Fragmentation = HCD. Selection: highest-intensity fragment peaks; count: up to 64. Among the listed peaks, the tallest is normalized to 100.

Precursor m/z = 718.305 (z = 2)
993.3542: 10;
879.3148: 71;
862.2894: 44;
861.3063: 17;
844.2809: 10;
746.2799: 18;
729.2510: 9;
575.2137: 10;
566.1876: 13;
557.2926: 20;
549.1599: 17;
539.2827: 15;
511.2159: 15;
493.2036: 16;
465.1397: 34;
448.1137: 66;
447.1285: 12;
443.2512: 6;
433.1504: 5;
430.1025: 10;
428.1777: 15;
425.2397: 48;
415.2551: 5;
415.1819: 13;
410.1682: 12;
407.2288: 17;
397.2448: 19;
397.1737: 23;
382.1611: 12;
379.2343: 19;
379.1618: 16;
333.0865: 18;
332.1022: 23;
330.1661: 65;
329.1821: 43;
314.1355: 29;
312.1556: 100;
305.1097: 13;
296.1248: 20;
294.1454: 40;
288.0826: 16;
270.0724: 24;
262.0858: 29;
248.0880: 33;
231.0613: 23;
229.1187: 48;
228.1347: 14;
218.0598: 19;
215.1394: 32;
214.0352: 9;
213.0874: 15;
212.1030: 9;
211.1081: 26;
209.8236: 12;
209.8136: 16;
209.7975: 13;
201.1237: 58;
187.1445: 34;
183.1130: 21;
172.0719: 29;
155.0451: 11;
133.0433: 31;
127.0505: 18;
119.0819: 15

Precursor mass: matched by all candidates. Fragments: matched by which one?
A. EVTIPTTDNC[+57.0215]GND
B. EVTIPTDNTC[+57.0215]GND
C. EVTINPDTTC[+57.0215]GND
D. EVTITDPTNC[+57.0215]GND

Answer: C
Matching the b and y ions to the spectrum gives 7 for A, 8 for B, 10 for C and 7 for D.

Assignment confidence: 0.99
Fragment annotation: immonium C(cam) 133.0433, internal GN 172.0719, internal TI-CO 187.1445, a2 201.1237, b2-H2O 211.1081, internal NP 212.1030, internal PD 213.0874, internal TI 215.1394, internal C[+57.0215]G 218.0598, internal IN 228.1347, b2 229.1187, y2-NH3 231.0613, y2 248.0880, internal TC[+57.0215] 262.0858, y3-NH3 288.0826, internal PDT-H2O 296.1248, y3 305.1097, b3-H2O 312.1556, internal PDT 314.1355, internal TIN 329.1821, b3 330.1661, internal C[+57.0215]GN 332.1022, internal PDTT 415.1819, a4 415.2551, b4-H2O 425.2397, internal NPDT 428.1777, internal TC[+57.0215]GN 433.1504, b4 443.2512, y4-H2O 447.1285, y4-NH3 448.1137, y4 465.1397, b5-H2O 539.2827, y5-NH3 549.1599, b5 557.2926, y5 566.1876, internal PDTTC[+57.0215] 575.2137, y8-H2O 861.3063, y8-NH3 862.2894, y8 879.3148, y9 993.3542